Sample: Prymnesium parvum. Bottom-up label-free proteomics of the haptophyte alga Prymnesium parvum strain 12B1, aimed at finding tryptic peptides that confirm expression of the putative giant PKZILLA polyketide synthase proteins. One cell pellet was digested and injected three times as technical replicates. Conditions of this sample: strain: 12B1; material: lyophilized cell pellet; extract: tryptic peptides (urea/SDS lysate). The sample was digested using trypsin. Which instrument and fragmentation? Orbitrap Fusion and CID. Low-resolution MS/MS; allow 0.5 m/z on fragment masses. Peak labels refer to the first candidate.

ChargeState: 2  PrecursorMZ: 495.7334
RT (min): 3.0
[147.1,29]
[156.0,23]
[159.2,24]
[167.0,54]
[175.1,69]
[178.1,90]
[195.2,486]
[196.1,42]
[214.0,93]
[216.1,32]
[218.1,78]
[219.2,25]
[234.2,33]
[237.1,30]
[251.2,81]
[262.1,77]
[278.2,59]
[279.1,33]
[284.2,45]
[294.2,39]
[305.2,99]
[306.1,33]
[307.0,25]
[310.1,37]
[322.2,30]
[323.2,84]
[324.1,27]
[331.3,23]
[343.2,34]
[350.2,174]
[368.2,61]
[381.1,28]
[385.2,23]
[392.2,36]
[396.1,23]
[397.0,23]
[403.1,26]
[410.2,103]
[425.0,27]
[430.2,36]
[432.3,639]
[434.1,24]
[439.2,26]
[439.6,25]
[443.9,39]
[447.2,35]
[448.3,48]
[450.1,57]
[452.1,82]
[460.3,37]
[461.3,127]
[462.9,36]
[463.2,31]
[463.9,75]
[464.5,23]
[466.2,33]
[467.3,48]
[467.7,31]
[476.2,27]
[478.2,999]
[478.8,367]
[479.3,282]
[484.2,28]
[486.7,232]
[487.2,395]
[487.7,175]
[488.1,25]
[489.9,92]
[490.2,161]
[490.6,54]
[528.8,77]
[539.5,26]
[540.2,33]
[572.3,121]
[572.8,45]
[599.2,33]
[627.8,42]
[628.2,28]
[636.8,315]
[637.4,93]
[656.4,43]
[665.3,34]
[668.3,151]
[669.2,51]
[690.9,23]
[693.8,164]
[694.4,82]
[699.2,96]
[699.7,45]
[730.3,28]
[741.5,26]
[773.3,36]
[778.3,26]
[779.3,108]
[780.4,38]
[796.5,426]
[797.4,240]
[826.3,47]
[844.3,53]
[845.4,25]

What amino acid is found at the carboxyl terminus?
Lysine, i.e. K.

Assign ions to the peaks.
147.1 -> y1 +K, 392.2 -> y4 +SSA, 796.5 -> y7 +QEF, 195.2 -> b2 +GH, 323.2 -> b3 +Q, 452.1 -> b4 +E, 599.2 -> b5 +F, 773.3 -> b7 +SS, 844.3 -> b8 +A, 779.3 -> y7-NH3, 167.0 -> a2, 305.2 -> y3 or b3-H2O, 668.3 -> y6 or b6-H2O, 487.2 -> parent-H2O^2, 780.4 -> y7-NH3 isotope, 797.4 -> y7 isotope, 845.4 -> b8 isotope

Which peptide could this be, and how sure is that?
GHQEFSSAK, firm, 99%

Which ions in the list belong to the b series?
b2, b3, b4, b5, b7 and b8.

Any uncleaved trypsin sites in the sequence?
No missed sites.